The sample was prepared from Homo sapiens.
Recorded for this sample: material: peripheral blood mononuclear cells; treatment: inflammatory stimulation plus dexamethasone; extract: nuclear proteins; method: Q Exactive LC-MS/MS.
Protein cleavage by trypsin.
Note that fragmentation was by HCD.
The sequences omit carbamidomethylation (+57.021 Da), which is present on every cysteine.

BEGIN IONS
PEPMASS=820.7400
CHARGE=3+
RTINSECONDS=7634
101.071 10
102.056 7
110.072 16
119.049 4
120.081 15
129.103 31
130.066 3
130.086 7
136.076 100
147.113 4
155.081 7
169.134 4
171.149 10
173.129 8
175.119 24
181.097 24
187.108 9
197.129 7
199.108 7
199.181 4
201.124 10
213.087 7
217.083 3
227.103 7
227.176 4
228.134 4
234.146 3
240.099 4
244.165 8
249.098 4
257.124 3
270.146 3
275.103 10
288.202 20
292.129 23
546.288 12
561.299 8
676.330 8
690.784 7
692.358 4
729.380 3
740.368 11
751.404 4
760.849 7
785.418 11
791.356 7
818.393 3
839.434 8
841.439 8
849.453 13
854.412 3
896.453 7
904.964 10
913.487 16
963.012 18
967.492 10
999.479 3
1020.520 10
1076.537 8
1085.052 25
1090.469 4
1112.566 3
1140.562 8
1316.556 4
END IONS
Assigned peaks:
175.12	y1 +R
288.20	y2 +L
546.29	y4 +EE
785.42	y13^2+
849.45	y14^2+ +Q
913.49	y15^2+ +Q
963.01	y16^2+ +V
1020.52	y17^2+ +D
1085.05	y18^2+ +E
292.13	b2 +YQ
999.48	y8-17
1112.57	y9-17
904.96	y15-17^2+
1076.54	y18-17^2+
1140.56	y19-17^2+
275.10	b2-17
228.13	int VQ
257.12	int QQ
101.07	imm. Q
102.06	imm. E
136.08	imm. Y
Proposed peptide: YQEDVQQLQQALAQRDEELR (0.90)
Monoisotopic mass: 2459.2041 Da
Precursor mass error: -2.4 ppm
Intensity explained: 52%
Bonds covered: 9 of 19
Taxon: Homo sapiens
Order not shown by the fragments: Y1-Q2, L8-D16